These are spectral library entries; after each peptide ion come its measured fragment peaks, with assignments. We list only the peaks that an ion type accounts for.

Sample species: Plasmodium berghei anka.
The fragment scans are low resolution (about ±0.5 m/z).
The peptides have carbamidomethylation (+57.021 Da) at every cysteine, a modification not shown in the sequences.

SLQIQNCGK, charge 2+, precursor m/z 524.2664
129.15 59 y1-H2O
147.11 20 y1
173.18 100 a2
187.13 15 y2-NH3
201.18 35 b2
204.19 12 y2
329.21 16 b3
364.15 24 y3
424.35 16 y7 2+ or b4-H2O
442.24 15 b4
478.18 37 y4
479.35 13 y4 isotope
515.20 18 parent-H2O 2+
589.20 27 y5-NH3
590.24 12 y5-NH3 isotope
606.24 25 y5
719.32 41 y6
720.27 12 y6 isotope
830.32 26 y7-NH3
847.38 23 y7
Conf.: 99%

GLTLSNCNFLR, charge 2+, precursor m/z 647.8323
120.12 16 F immonium
143.14 36 a2
171.12 25 b2
175.12 20 y1
244.14 14 a3
254.12 27 b3-H2O
272.16 26 b3
288.16 8 y2
355.20 6 y5 2+
367.06 6 b4-H2O
435.17 7 y3
512.26 9 y8 2+
549.20 8 y4
709.18 12 y5
806.19 7 y6-NH3
823.24 26 y6
824.22 6 y6 isotope
893.23 9 y7-NH3
910.24 100 y7
911.28 36 y7 isotope
1023.32 29 y8
1024.31 13 y8 isotope
1124.36 19 y9
1125.40 10 y9 isotope
Conf.: 99%